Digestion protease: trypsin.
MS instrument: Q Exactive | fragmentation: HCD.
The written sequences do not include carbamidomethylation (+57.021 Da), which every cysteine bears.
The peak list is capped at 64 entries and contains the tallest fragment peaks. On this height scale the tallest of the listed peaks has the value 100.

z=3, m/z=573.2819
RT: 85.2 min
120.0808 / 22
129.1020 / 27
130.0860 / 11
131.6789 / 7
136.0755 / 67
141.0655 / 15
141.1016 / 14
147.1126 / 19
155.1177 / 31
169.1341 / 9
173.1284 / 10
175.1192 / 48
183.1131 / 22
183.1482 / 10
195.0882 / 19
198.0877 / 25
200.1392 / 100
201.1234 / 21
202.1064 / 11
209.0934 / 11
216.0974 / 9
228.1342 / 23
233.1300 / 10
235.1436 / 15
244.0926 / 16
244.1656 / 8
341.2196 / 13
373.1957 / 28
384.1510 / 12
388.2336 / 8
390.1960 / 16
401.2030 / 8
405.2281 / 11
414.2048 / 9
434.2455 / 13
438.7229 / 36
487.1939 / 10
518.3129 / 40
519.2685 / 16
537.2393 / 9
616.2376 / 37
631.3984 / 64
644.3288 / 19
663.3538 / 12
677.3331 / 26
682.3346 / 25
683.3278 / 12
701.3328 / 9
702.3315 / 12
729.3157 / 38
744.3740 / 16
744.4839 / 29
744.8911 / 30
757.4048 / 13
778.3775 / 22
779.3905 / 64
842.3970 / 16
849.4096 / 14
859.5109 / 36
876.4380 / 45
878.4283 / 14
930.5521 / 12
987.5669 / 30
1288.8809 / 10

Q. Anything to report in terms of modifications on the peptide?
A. No modifications to list.

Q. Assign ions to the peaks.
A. 175.12 y1, 388.23 y3, 519.27 y4, 682.33 y5, 779.39 y6, 390.20 y6²⁺, 876.44 y7, 438.72 y7²⁺, 195.09 b2, 487.19 b4, 616.24 b5, 729.32 b6, 842.40 b7, 702.33 PPYMVN internal, 136.08 imm. Y

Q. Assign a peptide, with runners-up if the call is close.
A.
* HGYEEILPPYMVNR: 0.99